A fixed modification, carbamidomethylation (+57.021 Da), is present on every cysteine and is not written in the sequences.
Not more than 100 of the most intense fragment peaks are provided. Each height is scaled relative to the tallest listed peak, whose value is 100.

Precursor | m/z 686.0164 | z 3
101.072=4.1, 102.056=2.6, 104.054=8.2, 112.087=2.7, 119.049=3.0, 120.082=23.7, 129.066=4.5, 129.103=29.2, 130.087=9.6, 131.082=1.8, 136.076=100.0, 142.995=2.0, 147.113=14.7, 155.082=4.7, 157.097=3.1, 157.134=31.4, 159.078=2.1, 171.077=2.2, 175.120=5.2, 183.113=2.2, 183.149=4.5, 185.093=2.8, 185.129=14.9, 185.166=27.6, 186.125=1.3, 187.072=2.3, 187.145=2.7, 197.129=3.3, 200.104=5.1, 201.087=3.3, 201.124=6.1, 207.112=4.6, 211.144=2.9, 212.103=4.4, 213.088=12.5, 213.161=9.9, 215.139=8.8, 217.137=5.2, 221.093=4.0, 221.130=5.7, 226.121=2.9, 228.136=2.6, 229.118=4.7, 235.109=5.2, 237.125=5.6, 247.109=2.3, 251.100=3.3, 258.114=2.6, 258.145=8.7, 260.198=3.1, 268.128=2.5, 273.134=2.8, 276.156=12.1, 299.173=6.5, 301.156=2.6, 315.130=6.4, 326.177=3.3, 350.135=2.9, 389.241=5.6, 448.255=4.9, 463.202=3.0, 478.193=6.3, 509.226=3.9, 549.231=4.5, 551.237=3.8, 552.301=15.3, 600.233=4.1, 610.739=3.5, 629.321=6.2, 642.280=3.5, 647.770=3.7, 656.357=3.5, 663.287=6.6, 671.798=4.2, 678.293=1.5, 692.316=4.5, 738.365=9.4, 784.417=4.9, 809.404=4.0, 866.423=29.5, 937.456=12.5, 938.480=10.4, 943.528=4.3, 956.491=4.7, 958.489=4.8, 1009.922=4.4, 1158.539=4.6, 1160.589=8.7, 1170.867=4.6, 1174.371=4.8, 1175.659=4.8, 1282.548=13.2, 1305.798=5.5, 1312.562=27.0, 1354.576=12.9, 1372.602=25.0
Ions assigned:
y1	147.113
y2	276.156
y3	389.241
y4	552.301
y6	738.365
y7	809.404
y8	866.423
y9	937.456
b6	656.357
b8	784.417
b10	956.491
y1-H2O	129.103
y1-NH3	130.087
y2-H2O	258.145
y14-NH3 2+	692.316
b2-NH3	211.144
b10-H2O	938.480
AGA internal	200.104
DAGA internal	315.130
ADY internal	350.135
imm E	102.056
imm Y	136.076
Interpretation: VKEALDAGATYAGAADYIEK
Match confidence: firm, 99%
Theoretical neutral mass: 2055.0161 Da
Bond coverage: 11 of 19
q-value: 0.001

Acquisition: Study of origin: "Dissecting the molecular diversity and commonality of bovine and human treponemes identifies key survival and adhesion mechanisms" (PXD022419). Proteins were cut into peptides with trypsin. MS/MS acquired on Q Exactive.